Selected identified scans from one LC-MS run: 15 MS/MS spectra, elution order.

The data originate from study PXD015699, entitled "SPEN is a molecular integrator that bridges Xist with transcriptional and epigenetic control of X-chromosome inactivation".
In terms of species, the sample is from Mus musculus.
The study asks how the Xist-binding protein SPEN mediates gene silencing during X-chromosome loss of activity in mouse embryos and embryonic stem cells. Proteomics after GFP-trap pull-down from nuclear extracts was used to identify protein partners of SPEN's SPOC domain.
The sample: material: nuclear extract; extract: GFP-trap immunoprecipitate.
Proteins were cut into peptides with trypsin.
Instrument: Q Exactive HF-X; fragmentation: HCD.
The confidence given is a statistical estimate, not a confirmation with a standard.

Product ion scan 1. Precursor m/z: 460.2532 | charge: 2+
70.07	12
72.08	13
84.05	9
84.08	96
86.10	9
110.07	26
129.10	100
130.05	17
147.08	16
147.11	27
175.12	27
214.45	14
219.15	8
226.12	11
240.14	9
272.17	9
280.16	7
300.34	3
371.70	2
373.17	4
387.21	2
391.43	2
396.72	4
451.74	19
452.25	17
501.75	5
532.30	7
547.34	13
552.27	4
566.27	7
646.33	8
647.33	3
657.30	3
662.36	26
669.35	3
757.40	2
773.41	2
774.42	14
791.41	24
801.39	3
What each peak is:
175.12 → y1
272.17 → y2
547.34 → y4
662.36 → y5
791.41 → y6
373.17 → b3
387.21 → y6-18(2+)
240.14 → b2-18
451.74 → precursor-17(2+)
70.07 → imm P
84.05 → imm E-18
84.08 → imm K-17
First choice: KEDFKPR
P(correct): 99%
Mass error: -0.5 ppm
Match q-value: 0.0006

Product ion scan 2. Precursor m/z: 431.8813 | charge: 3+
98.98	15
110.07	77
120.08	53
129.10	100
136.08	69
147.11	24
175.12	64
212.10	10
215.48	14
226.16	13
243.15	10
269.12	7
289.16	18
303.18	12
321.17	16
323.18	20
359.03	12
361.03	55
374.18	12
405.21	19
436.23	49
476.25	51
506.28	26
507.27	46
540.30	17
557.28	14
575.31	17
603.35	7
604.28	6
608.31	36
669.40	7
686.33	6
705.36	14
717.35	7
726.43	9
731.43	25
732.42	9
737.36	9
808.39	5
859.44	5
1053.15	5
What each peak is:
175.12 → y1
289.16 → y2
436.23 → y3
507.27 → y4
608.31 → y5
737.36 → y6
808.39 → y7
323.18 → b3
557.28 → b5
686.33 → b6
110.07 → imm H
120.08 → imm F
136.08 → imm Y
First choice: KGHYAETAFNR
P(correct): 99%
Mass error: -3.2 ppm
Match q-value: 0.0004

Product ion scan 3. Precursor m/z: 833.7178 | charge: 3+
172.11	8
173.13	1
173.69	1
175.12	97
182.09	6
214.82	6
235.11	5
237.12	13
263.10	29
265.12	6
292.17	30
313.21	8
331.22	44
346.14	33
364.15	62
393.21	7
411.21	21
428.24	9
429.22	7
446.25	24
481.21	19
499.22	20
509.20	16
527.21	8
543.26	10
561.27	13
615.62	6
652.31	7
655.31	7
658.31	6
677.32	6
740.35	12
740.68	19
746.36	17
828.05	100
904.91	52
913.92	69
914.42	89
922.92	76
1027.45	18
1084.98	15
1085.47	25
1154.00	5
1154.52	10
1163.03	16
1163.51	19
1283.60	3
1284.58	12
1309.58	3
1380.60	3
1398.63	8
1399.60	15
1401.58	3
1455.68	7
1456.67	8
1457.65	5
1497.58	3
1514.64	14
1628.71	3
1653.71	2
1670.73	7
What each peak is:
175.12 → y1
331.22 → y2
446.25 → y3
561.27 → y4
677.32 → y11(2+)
922.92 → y15(2+)
746.36 → y18(3+)
263.10 → b2
364.15 → b3
527.21 → b4
655.31 → b5
1309.58 → b10
1027.45 → b17(2+)
1084.98 → b18(2+)
1163.03 → b19(2+)
313.21 → y2-18
428.24 → y3-18
429.22 → y3-17
543.26 → y4-18
913.92 → y15-18(2+)
914.42 → y15-17(2+)
346.14 → b3-18
509.20 → b4-18
1154.00 → b19-18(2+)
499.22 → a4
828.05 → precursor-17(3+)
237.12 → int. TY-28
265.12 → int. TY
292.17 → int. YK
393.21 → int. TYK
1085.47 → b18(2+)+i
First choice: FDTYKPHQEYFPGRGDDDRR
P(correct): 99%
Mass error: -1.9 ppm
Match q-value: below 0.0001

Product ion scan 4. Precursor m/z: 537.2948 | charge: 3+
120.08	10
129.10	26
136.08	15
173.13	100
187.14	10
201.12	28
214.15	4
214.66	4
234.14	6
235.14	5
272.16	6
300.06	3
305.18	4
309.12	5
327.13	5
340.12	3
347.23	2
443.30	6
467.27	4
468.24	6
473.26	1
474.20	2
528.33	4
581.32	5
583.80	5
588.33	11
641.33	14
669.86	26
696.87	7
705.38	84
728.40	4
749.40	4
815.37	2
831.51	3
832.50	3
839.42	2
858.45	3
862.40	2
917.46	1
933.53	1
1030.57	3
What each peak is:
933.53 → y7
467.27 → y7(2+)
588.33 → y9(2+)
669.86 → y10(2+)
705.38 → y11(2+)
201.12 → b2
272.16 → b3
129.10 → y1-18
696.87 → y11-17(2+)
173.13 → a2
136.08 → imm Y
First choice: SLAYIERDVYRPK
P(correct): 90%
Mass error: +0.1 ppm
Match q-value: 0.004

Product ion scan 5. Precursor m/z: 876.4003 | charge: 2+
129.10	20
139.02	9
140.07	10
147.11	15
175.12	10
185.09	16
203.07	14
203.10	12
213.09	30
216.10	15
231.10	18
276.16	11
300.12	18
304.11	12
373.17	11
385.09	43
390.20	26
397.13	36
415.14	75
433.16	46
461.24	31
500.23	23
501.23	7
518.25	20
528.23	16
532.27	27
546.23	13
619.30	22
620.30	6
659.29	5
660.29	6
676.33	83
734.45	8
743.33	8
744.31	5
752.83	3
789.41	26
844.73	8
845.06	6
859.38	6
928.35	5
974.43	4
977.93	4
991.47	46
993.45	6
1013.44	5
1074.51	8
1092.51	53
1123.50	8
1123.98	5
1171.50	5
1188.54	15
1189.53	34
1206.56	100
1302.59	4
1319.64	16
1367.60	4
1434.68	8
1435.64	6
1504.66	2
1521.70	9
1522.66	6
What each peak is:
147.11 → y1
276.16 → y2
390.20 → y3
461.24 → y4
532.27 → y5
619.30 → y6
676.33 → y7
789.41 → y8
991.47 → y10
1092.51 → y11
1206.56 → y12
1319.64 → y13
1434.68 → y14
1521.70 → y15
231.10 → b2
433.16 → b4
546.23 → b5
660.29 → b6
129.10 → y1-18
373.17 → y3-17
1074.51 → y11-18
1188.54 → y12-18
1189.53 → y12-17
1504.66 → y15-17
752.83 → y15-17(2+)
213.09 → b2-18
300.12 → b3-18
415.14 → b4-18
528.23 → b5-18
743.33 → b7-18
744.31 → b7-17
203.10 → a2
518.25 → a5
203.07 → int. SD
216.10 → int. NT
304.11 → int. TSD
First choice: ETSDINTDSLGSAANEK
P(correct): 99%
Mass error: +0.2 ppm
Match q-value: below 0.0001

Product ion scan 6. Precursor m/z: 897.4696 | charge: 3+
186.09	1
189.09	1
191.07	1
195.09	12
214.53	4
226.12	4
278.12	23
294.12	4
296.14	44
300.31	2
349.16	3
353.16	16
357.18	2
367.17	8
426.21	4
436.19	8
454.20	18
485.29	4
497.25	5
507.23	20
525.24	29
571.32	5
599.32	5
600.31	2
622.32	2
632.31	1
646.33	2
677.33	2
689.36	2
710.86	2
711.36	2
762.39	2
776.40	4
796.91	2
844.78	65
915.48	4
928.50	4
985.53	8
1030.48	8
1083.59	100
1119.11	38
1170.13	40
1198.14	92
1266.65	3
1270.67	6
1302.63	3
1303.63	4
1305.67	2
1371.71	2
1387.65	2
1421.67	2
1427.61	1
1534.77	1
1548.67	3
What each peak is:
1270.67 → y13
1371.71 → y14
928.50 → y19(2+)
985.53 → y20(2+)
1083.59 → y22(2+)
1119.11 → y23(2+)
1198.14 → y25(2+)
1266.65 → y26(2+)
844.78 → y26(3+)
296.14 → b3
353.16 → b4
454.20 → b5
525.24 → b6
710.86 → b15(2+)
915.48 → b20(2+)
646.33 → y6-17
278.12 → b3-18
436.19 → b5-18
507.23 → b6-18
497.25 → a6
195.09 → int. HG
226.12 → int. PAG
367.17 → int. AHGT
711.36 → b15(2+)+i
First choice: SAHGTAPVNIAGSRTPAGLAPTNLSSSR
P(correct): 90%
Mass error: -1.0 ppm
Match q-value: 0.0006

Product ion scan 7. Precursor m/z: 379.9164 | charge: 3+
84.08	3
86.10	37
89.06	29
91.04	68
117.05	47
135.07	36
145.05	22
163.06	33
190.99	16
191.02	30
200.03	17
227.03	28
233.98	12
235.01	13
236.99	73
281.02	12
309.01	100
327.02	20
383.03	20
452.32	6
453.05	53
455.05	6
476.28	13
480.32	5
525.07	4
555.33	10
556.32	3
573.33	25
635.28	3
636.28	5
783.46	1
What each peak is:
476.28 → y4
573.33 → y5
783.46 → y7
452.32 → b4
555.33 → y5-18
84.08 → imm K-17
86.10 → imm L/I
First choice: IKIPIPTSLR
P(correct): 90%
Mass error: -0.7 ppm
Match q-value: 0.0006

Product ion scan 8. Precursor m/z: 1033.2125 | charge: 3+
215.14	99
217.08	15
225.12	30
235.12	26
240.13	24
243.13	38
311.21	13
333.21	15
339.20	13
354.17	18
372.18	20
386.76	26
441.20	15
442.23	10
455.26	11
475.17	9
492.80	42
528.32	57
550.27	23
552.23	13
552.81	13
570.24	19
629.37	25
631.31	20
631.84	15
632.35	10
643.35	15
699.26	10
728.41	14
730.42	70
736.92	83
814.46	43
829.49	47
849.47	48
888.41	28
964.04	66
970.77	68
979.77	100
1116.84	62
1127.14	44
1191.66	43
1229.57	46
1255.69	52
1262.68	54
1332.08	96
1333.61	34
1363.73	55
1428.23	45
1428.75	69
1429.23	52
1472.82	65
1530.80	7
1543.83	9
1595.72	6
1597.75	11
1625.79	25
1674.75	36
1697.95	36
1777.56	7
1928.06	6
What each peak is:
528.32 → y4
629.37 → y5
730.42 → y6
829.49 → y7
552.81 → y9(2+)
1262.68 → y11
631.84 → y11(2+)
1472.82 → y13
736.92 → y13(2+)
1697.95 → y16
849.47 → y16(2+)
964.04 → y18(2+)
1127.14 → y21(2+)
1255.69 → y23(2+)
1363.73 → y25(2+)
243.13 → b2
372.18 → b3
1625.79 → b15
728.41 → y13-17(2+)
225.12 → b2-18
354.17 → b3-18
441.20 → b4-18
570.24 → b5-18
215.14 → a2
217.08 → int. ES
339.20 → int. APLG
455.26 → int. QNLV
475.17 → int. ESEE
First choice: EIESEEQNLVTKGPAPLGTFQVTTPQRK
P(correct): 98%
Mass error: +2.1 ppm
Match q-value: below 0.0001

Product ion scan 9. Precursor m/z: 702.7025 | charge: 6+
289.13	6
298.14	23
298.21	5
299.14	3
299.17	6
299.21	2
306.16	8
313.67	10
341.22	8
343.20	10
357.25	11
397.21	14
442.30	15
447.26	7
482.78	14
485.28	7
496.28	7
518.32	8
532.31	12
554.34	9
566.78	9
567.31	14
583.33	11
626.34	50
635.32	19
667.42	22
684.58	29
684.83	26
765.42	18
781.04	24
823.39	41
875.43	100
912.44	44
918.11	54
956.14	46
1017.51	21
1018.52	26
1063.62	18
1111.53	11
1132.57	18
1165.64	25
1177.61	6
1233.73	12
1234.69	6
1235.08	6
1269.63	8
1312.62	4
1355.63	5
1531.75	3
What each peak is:
343.20 → y3
626.34 → y5
313.67 → y5(2+)
1018.52 → y9
1132.57 → y10
566.78 → y10(2+)
1269.63 → y11
635.32 → y11(2+)
823.39 → y22(3+)
1312.62 → y24(2+)
875.43 → y24(3+)
918.11 → y25(3+)
442.30 → b4
667.42 → b6
447.26 → b8(2+)
482.78 → b9(2+)
1063.62 → b10
532.31 → b10(2+)
1233.73 → b12
1111.53 → y20-17(2+)
298.14 → int. PEA
298.21 → int. ALL
299.17 → int. LQG
341.22 → int. AVVA
397.21 → int. PEAV
496.28 → int. PEAVV
First choice: ISKLPQPEAVVALLQGVQTDREGPTAGWHNGPHTPWAPR
P(correct): 90%
Mass error: -2.6 ppm
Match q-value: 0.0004

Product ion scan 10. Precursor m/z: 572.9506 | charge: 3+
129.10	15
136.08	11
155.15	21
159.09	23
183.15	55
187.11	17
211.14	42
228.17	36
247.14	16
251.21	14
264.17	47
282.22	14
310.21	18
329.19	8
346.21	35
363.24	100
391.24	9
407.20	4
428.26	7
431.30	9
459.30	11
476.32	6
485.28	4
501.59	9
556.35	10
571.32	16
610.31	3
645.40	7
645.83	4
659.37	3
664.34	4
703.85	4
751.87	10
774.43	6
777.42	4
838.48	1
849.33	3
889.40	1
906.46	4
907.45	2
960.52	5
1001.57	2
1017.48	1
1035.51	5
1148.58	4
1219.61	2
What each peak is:
407.20 → y3
664.34 → y5
777.42 → y6
906.46 → y7
1035.51 → y8
1148.58 → y9
1219.61 → y10
610.31 → y10(2+)
645.83 → y11(2+)
751.87 → y13(2+)
501.59 → y13(3+)
129.10 → y1-18
1017.48 → y8-18
187.11 → a2
First choice: VDPDAALEELEKMEK
P(correct): 90%
Mass error: +0.7 ppm
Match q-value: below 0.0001

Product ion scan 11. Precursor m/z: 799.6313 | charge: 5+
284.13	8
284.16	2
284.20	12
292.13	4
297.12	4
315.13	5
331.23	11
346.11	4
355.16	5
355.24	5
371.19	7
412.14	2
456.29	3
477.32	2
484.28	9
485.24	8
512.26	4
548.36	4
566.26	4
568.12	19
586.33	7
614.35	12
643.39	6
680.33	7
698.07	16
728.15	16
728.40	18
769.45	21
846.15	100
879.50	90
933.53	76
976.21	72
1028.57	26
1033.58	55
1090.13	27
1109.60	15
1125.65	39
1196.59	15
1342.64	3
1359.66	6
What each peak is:
643.39 → y11(2+)
698.07 → y18(3+)
769.45 → y20(3+)
846.15 → y22(3+)
933.53 → y24(3+)
976.21 → y25(3+)
284.20 → b3
355.24 → b4
484.28 → b5
1196.59 → b12
1359.66 → b13
1342.64 → b13-17
456.29 → a5
292.13 → int. QY
297.12 → int. EGQ-18
315.13 → int. EGQ
371.19 → int. LGAE
512.26 → int. HNLF
First choice: LLGAEGQENGVQYVETTIPRPGVYHNLFGLPLISRR
P(correct): 90%
Mass error: -0.6 ppm
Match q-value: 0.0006

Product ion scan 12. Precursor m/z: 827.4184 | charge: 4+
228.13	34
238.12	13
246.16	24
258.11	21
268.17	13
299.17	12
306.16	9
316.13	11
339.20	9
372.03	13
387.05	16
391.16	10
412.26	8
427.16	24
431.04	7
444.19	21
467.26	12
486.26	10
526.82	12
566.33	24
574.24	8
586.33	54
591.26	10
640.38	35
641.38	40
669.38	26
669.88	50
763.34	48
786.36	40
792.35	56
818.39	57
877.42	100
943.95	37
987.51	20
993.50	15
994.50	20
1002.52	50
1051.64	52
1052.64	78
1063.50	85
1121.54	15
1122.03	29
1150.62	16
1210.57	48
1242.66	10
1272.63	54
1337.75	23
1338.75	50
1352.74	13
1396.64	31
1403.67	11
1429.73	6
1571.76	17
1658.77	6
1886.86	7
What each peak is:
1272.63 → y11
1403.67 → y12
1571.76 → y14
1658.77 → y15
1886.86 → y17
943.95 → y17(2+)
1122.03 → y21(2+)
228.13 → b2
566.33 → b6
First choice: VQPGIAGAVISAPASTPMSPAMPLDEDPSKLCR
P(correct): 90%
Mass error: -0.4 ppm
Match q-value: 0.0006

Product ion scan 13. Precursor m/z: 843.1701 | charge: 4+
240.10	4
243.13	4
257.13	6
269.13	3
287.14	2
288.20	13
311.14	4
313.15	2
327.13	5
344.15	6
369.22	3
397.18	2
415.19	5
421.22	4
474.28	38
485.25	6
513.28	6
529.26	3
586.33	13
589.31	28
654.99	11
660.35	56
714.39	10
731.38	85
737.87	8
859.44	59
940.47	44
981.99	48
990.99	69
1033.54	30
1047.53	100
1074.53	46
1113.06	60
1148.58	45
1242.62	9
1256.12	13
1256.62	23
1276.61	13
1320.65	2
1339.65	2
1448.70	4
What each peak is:
288.20 → y2
474.28 → y3
589.31 → y4
660.35 → y5
731.38 → y6
859.44 → y7
1074.53 → y9
1276.61 → y11
513.28 → b4
737.87 → b12(2+)
940.47 → b15(2+)
990.99 → b16(2+)
1047.53 → b17(2+)
1113.06 → b18(2+)
1148.58 → b19(2+)
1256.12 → b21(2+)
1448.70 → b25(2+)
421.22 → y7-18(2+)
485.25 → y8-18(2+)
981.99 → b16-18(2+)
243.13 → int. LE
257.13 → int. QQ
269.13 → int. ASQ-18
287.14 → int. ASQ
344.15 → int. SQQ
415.19 → int. ASQQ
1256.62 → b21(2+)+i
First choice: INERPPYYLGRDYLETLMASQQAADWIR
P(correct): 90%
Mass error: -2.9 ppm
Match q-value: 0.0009

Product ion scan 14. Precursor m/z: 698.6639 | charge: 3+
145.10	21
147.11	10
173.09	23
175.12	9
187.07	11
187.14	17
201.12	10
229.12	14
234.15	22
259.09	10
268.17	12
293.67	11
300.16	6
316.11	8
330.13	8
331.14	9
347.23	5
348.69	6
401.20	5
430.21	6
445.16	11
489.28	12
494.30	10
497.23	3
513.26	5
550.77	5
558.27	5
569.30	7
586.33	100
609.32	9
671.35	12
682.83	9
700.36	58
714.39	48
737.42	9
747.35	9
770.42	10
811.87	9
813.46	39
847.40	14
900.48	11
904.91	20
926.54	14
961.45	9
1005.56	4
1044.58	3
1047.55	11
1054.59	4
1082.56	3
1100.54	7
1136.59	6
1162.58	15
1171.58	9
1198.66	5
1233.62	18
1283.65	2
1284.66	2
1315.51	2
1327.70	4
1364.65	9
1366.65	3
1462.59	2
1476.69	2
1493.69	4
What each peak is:
147.11 → y1
234.15 → y2
347.23 → y3
494.30 → y4
609.32 → y5
737.42 → y6
900.48 → y7
1047.55 → y8
1162.58 → y9
1233.62 → y10
1364.65 → y11
682.83 → y11(2+)
1493.69 → y12
747.35 → y12(2+)
811.87 → y13(2+)
847.40 → y14(2+)
904.91 → y15(2+)
961.45 → y16(2+)
173.09 → b2
401.20 → b4
1476.69 → y12-17
268.17 → b3-18
145.10 → a2
300.16 → int. LDA
316.11 → int. DAE
330.13 → int. AEE
445.16 → int. DAEE
First choice: ATLDAEEMADFYKDFLSK
P(correct): 99%
Mass error: +1.7 ppm
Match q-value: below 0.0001

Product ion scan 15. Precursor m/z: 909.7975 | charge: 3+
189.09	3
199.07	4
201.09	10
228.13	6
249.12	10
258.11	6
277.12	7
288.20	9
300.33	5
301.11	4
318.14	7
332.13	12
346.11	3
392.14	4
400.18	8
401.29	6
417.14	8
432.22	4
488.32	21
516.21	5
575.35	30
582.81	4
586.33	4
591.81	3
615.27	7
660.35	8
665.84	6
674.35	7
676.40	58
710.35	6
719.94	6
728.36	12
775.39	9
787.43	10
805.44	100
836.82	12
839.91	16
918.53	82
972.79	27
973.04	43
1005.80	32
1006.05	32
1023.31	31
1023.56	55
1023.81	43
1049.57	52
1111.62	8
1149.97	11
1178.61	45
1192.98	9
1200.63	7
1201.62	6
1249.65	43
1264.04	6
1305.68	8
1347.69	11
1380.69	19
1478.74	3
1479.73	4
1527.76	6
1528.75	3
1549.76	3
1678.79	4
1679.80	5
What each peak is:
288.20 → y2
401.29 → y3
488.32 → y4
1049.57 → y9
1178.61 → y10
1249.65 → y11
1380.69 → y12
1527.76 → y13
228.13 → b3
400.18 → b5
615.27 → b7
728.36 → b8
1200.63 → b13
1347.69 → b14
674.35 → b14(2+)
1478.74 → b15
1549.76 → b16
775.39 → b16(2+)
1678.79 → b17
839.91 → b17(2+)
710.35 → b8-18
591.81 → b13-18(2+)
665.84 → b14-17(2+)
301.11 → int. GAGD
332.13 → int. MAE
1679.80 → b17+i
First choice: VGAGDSQLKGVSTFMAEM[Oxidation]LETASILR
P(correct): 90%
Mass error: +3.2 ppm
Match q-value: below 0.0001